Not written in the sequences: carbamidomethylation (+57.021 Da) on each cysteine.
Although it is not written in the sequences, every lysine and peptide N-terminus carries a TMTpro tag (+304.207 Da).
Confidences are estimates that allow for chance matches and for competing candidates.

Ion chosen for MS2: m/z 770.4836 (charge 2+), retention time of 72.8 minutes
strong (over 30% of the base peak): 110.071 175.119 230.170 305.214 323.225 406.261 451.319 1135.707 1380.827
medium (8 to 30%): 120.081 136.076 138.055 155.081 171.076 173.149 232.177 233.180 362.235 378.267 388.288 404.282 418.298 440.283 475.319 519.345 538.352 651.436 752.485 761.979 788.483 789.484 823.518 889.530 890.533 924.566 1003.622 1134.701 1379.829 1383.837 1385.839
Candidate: TPLTATLSK - 0.98
Monoisotopic mass: 1538.9529 Da
Precursor mass error: -0.2 ppm
Cleavages seen: 7 of 8
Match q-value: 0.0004
From protein: Immunoglobulin heavy constant alpha 1 (IGHA1, P01876)
Location: 213-221
Taxon: Homo sapiens
Peak labels: 451.32 is y1, 538.35 is y2, 651.44 is y3, 752.49 is y4, 823.52 is y5, 924.57 is y6, 1134.70 is y8, 406.26 is b1, 788.48 is b5, 889.53 is b6, 378.27 is a1, 475.32 is a2, 305.21 is whole tag, 789.48 is b5 iso1

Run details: Sample origin: Homo sapiens. Enzyme used for proteolysis: trypsin. Fragmentation was carried out by HCD, with Orbitrap Exploris 480 as the instrument.